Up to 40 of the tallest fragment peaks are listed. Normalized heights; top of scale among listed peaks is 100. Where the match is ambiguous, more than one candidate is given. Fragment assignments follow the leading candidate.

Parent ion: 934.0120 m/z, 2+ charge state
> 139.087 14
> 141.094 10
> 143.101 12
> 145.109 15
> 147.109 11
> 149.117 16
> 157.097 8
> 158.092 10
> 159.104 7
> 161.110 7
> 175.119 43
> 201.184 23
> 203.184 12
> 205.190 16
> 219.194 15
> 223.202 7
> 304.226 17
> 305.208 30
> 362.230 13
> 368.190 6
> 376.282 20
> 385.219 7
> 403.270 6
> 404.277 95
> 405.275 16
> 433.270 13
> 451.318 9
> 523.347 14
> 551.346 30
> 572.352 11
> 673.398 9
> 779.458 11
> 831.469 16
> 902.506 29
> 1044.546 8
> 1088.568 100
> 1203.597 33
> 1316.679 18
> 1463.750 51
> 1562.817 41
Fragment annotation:
y1	175.12
y5	572.35
y6	673.40
y8	831.47
y9	902.51
y11	1088.57
y12	1203.60
y13	1316.68
y14	1463.75
b1	404.28
b2	551.35
b4	779.46
y1-NH3	158.09
y3-NH3	385.22
a1	376.28
Leading candidate: (itraq8)-VFIDGEAGTTGLQVR
Estimated probability: 0.99
Calculated monoisotopic mass: 1866.0154 Da
Precursor error: -3.2 ppm
Intensity explained: 58%
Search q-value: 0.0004
Protein: Uncharacterized protein (PTTT1_LOCUS6797, A0A8J9SZC6)

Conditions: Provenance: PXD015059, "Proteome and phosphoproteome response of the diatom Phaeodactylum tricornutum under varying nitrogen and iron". The sample was prepared from Phaeodactylum tricornutum. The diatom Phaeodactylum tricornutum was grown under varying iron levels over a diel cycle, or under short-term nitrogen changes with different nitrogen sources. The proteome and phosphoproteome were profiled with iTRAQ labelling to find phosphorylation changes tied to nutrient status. Sample details: material: cells. Protease: trypsin. Instrument | LTQ Orbitrap Velos.